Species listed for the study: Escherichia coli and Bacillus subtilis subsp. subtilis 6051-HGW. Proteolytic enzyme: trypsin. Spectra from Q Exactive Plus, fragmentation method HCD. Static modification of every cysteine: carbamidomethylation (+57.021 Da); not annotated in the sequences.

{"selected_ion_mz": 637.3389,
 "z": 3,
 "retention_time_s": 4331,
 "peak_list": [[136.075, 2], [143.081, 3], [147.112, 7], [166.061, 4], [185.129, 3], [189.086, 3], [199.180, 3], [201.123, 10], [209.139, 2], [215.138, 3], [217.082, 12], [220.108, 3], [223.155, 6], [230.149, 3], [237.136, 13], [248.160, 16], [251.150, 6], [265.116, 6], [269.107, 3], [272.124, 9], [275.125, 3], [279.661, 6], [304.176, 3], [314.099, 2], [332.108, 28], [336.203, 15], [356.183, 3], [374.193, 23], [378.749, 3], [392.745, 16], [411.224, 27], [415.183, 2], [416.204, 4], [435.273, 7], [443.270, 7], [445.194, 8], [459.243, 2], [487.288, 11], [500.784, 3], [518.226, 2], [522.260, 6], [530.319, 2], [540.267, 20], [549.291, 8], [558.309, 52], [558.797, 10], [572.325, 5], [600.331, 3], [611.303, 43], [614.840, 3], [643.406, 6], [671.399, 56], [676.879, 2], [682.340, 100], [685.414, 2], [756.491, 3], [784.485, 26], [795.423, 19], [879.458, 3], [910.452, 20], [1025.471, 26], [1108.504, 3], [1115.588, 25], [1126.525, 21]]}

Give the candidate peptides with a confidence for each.
1. VHHIALLTDDIAAEYTK, secure

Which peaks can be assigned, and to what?
y1 = 147.112, y2 = 248.160, y3 = 411.224, y4 = 540.267, y5 = 611.303, y6 = 682.340, y7 = 795.423, y8 = 910.452, y9 = 1025.471, y10 = 1126.525, b2 = 237.136, b3 = 374.193, b5 = 558.309, b5++ = 279.661, b6 = 671.399, b6++ = 336.203, b7 = 784.485, b7++ = 392.745, b8++ = 443.270, b9++ = 500.784, b10 = 1115.588, b11++ = 614.840, y2-H2O = 230.149, y4-H2O = 522.260, b3-H2O = 356.183, b10-H2O++ = 549.291, a2 = 209.139, a5 = 530.319, a6 = 643.406, a7 = 756.491, internal AA = 143.081, internal IA = 185.129, internal TD-CO = 189.086, internal LT = 215.138, internal TD = 217.082, internal HI-CO = 223.155, internal HI = 251.150, internal YT = 265.116, internal AAE = 272.124, internal HH = 275.125, internal TDD-H2O = 314.099, internal TDD = 332.108, internal DDIA = 415.183, internal HIAL = 435.273, internal LTDD = 445.194, internal HHIA = 459.243, Y immonium = 136.075

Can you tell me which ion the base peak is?
Peak at m/z 682.340, assigned y6: the last 6 residues (AAEYTK), charge 1+.

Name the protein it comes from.
Uncharacterized protein YwbC (ywbC, P39586, Bacillus subtilis), residues 72 to 88.

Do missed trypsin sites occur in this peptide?
There are none.